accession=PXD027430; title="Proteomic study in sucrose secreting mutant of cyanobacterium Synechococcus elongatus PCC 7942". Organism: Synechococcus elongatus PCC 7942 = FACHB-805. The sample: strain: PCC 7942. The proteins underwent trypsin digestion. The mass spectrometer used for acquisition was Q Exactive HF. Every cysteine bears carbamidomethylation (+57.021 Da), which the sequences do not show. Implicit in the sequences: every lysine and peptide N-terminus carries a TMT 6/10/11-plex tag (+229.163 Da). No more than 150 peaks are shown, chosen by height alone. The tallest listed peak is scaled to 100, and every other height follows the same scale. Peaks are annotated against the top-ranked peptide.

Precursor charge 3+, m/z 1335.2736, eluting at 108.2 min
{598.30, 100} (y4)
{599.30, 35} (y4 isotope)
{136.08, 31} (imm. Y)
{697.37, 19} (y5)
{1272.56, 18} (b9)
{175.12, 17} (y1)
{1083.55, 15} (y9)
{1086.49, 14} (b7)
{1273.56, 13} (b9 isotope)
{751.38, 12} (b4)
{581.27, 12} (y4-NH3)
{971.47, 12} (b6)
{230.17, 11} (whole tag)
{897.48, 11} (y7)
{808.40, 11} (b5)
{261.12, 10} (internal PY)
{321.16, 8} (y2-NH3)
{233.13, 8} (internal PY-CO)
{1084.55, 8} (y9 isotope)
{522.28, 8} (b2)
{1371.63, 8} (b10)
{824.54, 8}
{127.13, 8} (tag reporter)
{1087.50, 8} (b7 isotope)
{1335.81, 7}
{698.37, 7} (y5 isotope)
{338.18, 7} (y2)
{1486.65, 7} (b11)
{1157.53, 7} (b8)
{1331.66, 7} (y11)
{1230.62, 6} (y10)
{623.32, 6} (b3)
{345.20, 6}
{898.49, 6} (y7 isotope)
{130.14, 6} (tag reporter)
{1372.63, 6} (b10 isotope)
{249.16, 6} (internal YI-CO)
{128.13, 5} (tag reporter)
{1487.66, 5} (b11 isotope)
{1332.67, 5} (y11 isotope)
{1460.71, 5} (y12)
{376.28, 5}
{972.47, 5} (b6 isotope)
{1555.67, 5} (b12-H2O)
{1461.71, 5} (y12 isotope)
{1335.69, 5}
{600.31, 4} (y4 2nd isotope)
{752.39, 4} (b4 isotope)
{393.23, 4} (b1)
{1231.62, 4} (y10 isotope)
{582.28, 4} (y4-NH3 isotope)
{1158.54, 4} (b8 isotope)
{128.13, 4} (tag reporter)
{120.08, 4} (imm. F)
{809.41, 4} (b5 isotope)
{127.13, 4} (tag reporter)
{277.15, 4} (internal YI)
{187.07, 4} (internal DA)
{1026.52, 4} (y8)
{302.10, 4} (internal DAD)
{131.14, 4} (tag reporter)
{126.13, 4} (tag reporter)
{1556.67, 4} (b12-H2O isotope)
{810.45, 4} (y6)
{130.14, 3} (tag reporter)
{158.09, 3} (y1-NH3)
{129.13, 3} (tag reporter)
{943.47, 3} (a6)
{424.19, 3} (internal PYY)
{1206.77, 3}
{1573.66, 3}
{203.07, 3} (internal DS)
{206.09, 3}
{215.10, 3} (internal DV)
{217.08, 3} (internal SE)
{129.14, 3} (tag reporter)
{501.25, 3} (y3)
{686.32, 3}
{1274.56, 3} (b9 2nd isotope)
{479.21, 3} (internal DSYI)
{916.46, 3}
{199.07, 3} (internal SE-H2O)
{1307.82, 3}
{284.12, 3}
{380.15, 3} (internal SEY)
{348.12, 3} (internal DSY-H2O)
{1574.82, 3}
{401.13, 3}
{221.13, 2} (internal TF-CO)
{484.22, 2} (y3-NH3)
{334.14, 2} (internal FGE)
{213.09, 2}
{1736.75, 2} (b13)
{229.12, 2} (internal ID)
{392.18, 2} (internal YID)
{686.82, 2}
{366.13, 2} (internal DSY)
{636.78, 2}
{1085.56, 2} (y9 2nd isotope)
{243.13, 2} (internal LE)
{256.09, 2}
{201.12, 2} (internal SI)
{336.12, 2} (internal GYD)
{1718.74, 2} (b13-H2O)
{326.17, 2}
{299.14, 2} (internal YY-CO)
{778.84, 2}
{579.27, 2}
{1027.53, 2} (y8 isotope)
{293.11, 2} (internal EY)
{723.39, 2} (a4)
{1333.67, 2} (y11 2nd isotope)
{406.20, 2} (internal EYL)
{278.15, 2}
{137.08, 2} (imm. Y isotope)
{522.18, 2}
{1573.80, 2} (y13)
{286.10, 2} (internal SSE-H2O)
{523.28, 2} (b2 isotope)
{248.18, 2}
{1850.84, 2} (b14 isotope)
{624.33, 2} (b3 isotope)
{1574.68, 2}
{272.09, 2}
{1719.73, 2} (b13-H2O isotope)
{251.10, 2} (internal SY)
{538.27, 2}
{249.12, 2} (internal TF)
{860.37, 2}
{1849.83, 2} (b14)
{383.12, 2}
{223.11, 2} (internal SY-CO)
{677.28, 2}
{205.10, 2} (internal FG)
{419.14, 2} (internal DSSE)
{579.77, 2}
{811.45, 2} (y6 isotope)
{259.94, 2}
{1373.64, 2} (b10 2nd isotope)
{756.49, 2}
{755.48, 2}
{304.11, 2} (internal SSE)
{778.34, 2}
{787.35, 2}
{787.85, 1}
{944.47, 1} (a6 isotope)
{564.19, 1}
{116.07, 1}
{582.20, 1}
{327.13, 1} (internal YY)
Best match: YETQGYDADVDSYIDSSEYLETFGESIVPYYR
Confidence: confident, 99%
Other possibilities: none
Modified residues: only the fixed ones
Molecular formula: C178[13C]4H256N37[15N]O64
Neutral mass: 4002.799 Da